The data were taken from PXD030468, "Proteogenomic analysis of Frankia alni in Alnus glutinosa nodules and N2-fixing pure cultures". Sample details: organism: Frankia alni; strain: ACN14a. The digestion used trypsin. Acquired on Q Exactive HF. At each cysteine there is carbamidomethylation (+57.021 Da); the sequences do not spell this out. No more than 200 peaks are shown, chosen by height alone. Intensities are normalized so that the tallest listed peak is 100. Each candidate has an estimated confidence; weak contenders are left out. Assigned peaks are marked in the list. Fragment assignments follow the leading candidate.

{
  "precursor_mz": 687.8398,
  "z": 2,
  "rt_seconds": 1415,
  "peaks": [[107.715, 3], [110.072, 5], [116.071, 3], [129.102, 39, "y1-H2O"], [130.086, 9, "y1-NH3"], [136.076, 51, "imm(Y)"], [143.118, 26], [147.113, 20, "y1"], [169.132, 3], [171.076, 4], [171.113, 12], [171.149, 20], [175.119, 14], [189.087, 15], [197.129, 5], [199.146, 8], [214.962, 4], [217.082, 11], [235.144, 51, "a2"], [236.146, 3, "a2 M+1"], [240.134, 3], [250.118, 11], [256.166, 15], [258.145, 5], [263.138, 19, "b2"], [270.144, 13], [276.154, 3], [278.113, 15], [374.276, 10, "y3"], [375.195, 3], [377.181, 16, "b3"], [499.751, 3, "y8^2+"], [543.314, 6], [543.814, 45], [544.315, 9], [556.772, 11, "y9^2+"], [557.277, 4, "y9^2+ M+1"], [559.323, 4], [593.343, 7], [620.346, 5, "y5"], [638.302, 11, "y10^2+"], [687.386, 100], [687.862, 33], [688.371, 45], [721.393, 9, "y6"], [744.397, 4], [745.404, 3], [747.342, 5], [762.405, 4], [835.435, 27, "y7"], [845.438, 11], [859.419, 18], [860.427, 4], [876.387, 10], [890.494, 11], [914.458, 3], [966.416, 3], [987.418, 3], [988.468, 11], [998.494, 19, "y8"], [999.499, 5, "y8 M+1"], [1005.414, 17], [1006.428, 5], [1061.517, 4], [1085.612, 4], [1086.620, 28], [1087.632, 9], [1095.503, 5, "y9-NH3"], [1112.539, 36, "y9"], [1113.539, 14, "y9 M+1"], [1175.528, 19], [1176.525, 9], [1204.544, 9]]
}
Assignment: VYNYNTMDKVK
Probability correct: 99%
Could also be: none close
PTMs: none | Chemical formula: C61H95N15O19S | Error: +0.1 ppm | Intensity explained: 36% | Bonds covered: 8 of 10 | Observed mass: 1373.665 Da | Order taken from the database: M7-D8, K9-V10